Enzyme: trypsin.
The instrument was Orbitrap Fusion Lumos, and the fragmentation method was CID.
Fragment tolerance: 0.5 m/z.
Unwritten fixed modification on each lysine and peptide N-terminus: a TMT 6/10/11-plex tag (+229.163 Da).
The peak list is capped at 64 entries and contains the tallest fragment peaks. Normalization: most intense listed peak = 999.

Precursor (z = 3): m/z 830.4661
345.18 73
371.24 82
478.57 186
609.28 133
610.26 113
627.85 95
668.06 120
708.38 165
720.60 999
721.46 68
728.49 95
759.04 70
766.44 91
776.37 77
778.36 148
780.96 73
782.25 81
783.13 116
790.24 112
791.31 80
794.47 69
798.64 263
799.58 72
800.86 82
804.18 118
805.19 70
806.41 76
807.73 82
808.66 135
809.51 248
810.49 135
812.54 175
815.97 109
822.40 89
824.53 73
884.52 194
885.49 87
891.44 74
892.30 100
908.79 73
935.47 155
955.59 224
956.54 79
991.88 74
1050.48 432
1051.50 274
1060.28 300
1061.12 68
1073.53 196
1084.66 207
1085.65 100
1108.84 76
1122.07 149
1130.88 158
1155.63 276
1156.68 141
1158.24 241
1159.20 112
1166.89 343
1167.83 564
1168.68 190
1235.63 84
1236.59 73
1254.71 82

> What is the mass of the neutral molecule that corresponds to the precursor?
Subtract 1.00728 from the m/z and multiply the result by 3: 2488.376 Da.

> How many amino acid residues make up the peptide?
19 residues long.

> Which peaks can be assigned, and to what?
371.24 [y3 +PVR]; 728.49 [y4 +K]; 884.52 [y6 +GV]; 955.59 [y7 +A]; 1084.66 [y8 +E]; 1155.63 [y9 +A]; 1254.71 [y10 +V]; 720.60 [y12^2 +GQ]; 891.44 [y15^2 +NLD]; 991.88 [y17^2 +TV]; 1073.53 [y18^2 +Y]; 345.18 [b1 +D]; 609.28 [b3 +YT]; 708.38 [b4 +V]; 822.40 [b5 +N]; 935.47 [b6 +L]; 1050.48 [b7 +D]; 1235.63 [b9 +GQ]; 668.06 [b10^2 +V]; 1060.28 [b16^2]; 1108.84 [b17^2 +P]; 1158.24 [b18^2 +V]; 809.51 [y5-18]; 759.04 [b12-18^2]; 627.85 [y10^2 or y16^3]; 824.53 [precursor-18^3]; 885.49 [y6 isotope]; 956.54 [y7 isotope]; 1051.50 [b7 isotope]; 1085.65 [y8 isotope]; 1156.68 [y9 isotope]; 1236.59 [b9 isotope]

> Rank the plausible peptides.
DYTVNLDGQVAEAGVKPVR, probability 99%

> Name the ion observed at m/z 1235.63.
m/z 1235.63 is due to b9, that is, the first 9 residues (DYTVNLDGQ), charge 1+.

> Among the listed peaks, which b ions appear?
b1, b3, b4, b5, b6, b7, b9, b10, b16, b17 and b18.